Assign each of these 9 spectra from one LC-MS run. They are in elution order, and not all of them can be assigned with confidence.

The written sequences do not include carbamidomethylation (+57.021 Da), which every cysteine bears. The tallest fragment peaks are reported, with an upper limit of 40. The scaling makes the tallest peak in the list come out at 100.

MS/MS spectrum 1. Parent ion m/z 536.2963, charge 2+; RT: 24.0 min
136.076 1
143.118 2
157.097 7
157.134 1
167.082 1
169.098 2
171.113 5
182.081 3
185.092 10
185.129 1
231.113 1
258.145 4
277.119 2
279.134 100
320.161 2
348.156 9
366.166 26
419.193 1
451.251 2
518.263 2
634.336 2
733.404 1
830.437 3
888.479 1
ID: LQGEVEAVAR
Conf.: 0.50
Competing matches: none close
Measured neutral mass: 1070.578 Da
Assignments: {"y8": 830.437}

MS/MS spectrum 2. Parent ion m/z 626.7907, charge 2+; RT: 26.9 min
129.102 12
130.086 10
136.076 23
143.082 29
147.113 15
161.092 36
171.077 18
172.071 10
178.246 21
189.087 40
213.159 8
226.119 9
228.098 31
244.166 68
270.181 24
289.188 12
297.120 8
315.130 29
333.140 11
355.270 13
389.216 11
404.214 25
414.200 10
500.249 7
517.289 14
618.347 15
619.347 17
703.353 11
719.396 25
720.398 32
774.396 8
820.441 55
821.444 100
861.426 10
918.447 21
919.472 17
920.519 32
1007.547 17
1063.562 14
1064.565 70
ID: GNYGSAWQNQK
Conf.: 0.90
Competing matches: none close
Theoretical neutral mass: 1251.5632 Da
Precursor mass error: +2.9 ppm
Share of listed intensity explained: 15%
Measured neutral mass: 1251.567 Da
Cleavage: one end was not made by the enzyme
Assignments: {"y1-H2O": 129.102, "y1-NH3": 130.086, "immonium Y": 136.076, "y1": 147.113, "b2": 172.071, "y3": 389.216, "y4-NH3": 500.249, "y5": 703.353, "y6": 774.396, "y7": 861.426, "y8": 918.447}

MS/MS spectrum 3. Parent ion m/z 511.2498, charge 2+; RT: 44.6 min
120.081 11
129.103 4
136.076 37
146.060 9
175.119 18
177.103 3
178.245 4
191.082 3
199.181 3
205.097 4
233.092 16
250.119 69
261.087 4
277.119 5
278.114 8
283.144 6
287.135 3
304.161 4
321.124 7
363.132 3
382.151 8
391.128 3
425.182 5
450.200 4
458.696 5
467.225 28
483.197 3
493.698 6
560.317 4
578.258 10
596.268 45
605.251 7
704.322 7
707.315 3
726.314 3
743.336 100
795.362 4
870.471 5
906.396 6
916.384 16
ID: GFLVDEEGR
Conf.: 0.55
Competing matches: none close
Measured neutral mass: 1020.485 Da
Assignments: {"immonium F": 120.081, "y1": 175.119, "a2": 177.103, "b2": 205.097, "y5": 605.251, "y6": 704.322}

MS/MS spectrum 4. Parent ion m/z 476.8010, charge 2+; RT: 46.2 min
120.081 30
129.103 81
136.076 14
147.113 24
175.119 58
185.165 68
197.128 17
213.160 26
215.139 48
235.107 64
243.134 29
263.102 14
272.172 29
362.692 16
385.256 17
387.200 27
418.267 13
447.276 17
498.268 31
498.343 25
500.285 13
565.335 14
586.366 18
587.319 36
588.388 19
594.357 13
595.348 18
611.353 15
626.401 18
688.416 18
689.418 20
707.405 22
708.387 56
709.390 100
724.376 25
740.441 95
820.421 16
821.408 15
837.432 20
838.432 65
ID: LVNQLLPR
Conf.: 0.99
Competing matches: none close
Theoretical neutral mass: 951.5866 Da
Precursor mass error: +0.9 ppm
Share of listed intensity explained: 27%
Measured neutral mass: 951.587 Da
Cleavage: one end was not made by the enzyme
Assignments: {"y1": 175.119, "a2": 185.165, "b2": 213.160, "y2": 272.172, "y3": 385.256, "y4": 498.343, "y5": 626.401, "y6": 740.441}

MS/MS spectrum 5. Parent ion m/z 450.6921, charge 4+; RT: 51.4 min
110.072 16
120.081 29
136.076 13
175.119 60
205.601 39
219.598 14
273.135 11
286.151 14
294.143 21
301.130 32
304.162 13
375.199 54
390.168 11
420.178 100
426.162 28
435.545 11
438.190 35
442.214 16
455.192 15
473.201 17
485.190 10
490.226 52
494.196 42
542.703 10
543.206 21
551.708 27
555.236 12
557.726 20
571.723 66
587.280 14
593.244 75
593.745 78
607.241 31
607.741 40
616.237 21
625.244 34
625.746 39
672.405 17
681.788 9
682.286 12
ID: HYHLFDYAGAPDAER, carrying a calcium ion in place of two protons (+37.947 Da) at an undetermined site
Conf.: 0.90
Competing matches: none close
Measured neutral mass: 1798.739 Da
Assignments: {"immonium H": 110.072, "immonium F": 120.081, "immonium Y": 136.076, "y1": 175.119, "b3²⁺": 219.598, "a2": 273.135, "y2-H2O": 286.151, "y5²⁺": 294.143, "b2": 301.130, "y2": 304.162, "y3": 375.199, "b3-H2O": 420.178, "b6²⁺": 426.162, "b3": 438.190, "y4-NH3": 473.201, "y4": 490.226, "y10-H2O²⁺": 542.703, "y10²⁺": 551.708, "b9²⁺": 571.723, "y5": 587.280, "b10²⁺": 607.241, "b10²⁺+i": 607.741, "y11-H2O²⁺": 616.237, "y11²⁺": 625.244, "y11²⁺+i": 625.746, "y12²⁺": 681.788, "y12²⁺+i": 682.286}

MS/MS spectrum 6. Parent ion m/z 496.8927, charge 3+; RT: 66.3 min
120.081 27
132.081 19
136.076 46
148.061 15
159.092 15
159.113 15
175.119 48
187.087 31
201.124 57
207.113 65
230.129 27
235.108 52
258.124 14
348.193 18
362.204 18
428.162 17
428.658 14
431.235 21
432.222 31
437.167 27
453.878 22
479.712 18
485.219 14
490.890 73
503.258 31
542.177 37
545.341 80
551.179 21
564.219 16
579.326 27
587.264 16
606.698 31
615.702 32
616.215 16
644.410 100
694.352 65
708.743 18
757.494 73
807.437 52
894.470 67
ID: ESVYLENLAAADR with a calcium ion in place of two protons (+37.947 Da) (unlocalised)
Conf.: 0.40
Competing matches: none close
Measured neutral mass: 1487.656 Da
Assignments: {"immonium Y": 136.076, "y1": 175.119, "y4": 432.222, "y12³⁺": 453.878, "prec-H2O³⁺": 490.890, "y5": 503.258, "y10²⁺": 587.264}

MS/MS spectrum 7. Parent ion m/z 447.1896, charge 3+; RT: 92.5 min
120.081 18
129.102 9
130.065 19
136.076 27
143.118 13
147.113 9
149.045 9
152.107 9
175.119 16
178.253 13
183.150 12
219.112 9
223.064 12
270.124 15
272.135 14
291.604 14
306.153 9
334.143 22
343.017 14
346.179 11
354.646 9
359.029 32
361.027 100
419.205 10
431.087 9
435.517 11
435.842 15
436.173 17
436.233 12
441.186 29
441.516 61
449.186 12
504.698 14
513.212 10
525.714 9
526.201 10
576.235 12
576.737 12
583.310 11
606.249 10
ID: QWQEFFFNR plus a calcium ion in place of two protons (+37.947 Da), site not determined
Conf.: 0.90
Competing matches: none close
Measured neutral mass: 1338.547 Da
Assignments: {"immonium F": 120.081, "y1": 175.119, "y2-NH3": 272.135, "y3-NH3": 419.205, "y3": 436.233, "prec-H2O³⁺": 441.186, "prec-NH3³⁺": 441.516, "y6²⁺": 449.186, "y7-NH3²⁺": 504.698, "y7²⁺": 513.212, "y4": 583.310, "y8²⁺": 606.249}

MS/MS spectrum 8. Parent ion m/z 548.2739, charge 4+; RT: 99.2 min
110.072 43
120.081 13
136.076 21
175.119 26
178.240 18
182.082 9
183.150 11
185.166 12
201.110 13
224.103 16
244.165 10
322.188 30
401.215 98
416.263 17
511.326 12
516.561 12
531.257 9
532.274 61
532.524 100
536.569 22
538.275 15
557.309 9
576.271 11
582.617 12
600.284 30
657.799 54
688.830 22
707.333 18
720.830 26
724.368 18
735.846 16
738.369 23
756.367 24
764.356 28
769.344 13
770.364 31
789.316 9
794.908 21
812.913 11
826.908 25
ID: not identified
Measured neutral mass: 2189.066 Da

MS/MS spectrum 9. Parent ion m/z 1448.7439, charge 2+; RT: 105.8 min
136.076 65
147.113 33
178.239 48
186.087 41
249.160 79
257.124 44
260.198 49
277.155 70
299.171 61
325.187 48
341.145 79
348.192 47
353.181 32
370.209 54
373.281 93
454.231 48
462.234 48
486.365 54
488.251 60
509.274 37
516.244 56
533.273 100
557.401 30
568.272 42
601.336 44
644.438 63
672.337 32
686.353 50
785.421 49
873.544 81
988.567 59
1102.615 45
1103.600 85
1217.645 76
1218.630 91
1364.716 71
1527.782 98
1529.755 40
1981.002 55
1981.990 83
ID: YLANALGVNPENIYFN[Deamidated]NDTQSAILLK
Conf.: 0.55
Competing matches: YLANALGVNPENIYFNN[Deamidated]DTQSAILLK, 0.45
Measured neutral mass: 2895.473 Da
Assignments, taking the likeliest candidate: {"immonium Y": 136.076, "y1": 147.113, "internal AN": 186.087, "a2": 249.160, "internal ANA": 257.124, "y2": 260.198, "b2": 277.155, "internal LAN": 299.171, "internal NPE": 341.145, "b3": 348.192, "internal LANA": 370.209, "y3": 373.281, "internal PENI": 454.231, "b4": 462.234, "y4": 486.365, "b5-NH3": 516.244, "b5": 533.273, "y5": 557.401, "y6": 644.438, "b7-NH3": 686.353, "b8-NH3": 785.421, "y8": 873.544, "y9": 988.567, "y10": 1102.615, "y11": 1217.645, "y12": 1364.716, "y13": 1527.782, "y17": 1981.002, "y17+i": 1981.990}

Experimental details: The biological material was derived from Moorella thermoacetica ATCC 39073. Proteomics of the Moorella thermoacetica-CdS photosynthetic biohybrid system, aiming to clarify electron transport, CO2 fixation and energy production. Recorded for this sample: strain: ATCC 39073. Proteins were subjected to digestion with trypsin. Which instrument and fragmentation? Orbitrap Fusion Lumos and HCD.